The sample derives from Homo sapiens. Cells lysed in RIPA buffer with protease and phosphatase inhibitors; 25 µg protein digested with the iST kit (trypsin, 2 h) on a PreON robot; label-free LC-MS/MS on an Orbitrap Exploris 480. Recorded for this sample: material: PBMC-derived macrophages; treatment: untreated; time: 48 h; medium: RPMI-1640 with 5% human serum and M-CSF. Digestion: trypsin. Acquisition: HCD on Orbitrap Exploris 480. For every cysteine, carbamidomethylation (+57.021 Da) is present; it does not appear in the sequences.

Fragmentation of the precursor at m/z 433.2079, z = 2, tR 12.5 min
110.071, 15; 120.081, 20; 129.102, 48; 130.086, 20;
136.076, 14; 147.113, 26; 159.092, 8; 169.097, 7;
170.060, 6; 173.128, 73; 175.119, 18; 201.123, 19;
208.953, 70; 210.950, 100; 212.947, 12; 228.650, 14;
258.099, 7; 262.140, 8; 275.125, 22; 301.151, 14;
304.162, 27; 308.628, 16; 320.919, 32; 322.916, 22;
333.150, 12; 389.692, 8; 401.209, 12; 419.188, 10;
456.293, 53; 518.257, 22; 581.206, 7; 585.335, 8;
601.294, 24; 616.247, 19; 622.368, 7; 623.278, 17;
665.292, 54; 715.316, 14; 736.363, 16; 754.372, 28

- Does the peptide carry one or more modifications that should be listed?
  Yes - oxidation on M3.

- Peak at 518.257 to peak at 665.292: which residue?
  The step is 147.035; methionine (M) with oxidation has residue mass 147.035 and matches it.

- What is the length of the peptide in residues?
  Peptide length = 7 residues.

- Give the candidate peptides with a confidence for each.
  SLM[+15.9949]VDER - almost certain

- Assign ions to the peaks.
  173.128 → a2
175.119 → y1
201.123 → b2
301.151 → y5-64^2+
304.162 → y2
333.150 → y5^2+
389.692 → y6^2+
401.209 → precursor-64^2+
419.188 → y3
518.257 → y4
601.294 → y5-64
665.292 → y5
Another precursor seems to contribute: HHPEDVEPALR (3+), giving b2 275.125, y4 456.293, y5 585.335, b5 616.247, b6 715.316